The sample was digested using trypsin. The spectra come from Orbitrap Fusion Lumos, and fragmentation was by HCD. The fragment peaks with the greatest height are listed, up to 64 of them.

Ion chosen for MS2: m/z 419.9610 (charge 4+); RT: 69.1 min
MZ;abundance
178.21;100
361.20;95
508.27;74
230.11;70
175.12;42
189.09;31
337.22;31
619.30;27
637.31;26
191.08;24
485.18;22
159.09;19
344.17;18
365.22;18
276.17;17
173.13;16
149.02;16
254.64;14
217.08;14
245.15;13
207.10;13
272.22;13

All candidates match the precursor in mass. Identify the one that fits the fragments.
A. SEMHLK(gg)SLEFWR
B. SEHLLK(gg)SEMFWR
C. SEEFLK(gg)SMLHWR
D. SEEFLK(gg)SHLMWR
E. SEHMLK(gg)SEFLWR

SEMHLK(gg)SLEFWR, option A. Matches among the b and y ions: 7 for A, 5 for B, 3 for C, 3 for D and 4 for E.

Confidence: 99%
Annotated peaks: immonium W at 159.09, y1+ at 175.12, a2+ at 189.09, b2+ at 217.08, y3++ at 254.64, y2-NH3+ at 344.17, y2+ at 361.20, b4+ at 485.18, y3+ at 508.27, y4-H2O+ at 619.30, y4+ at 637.31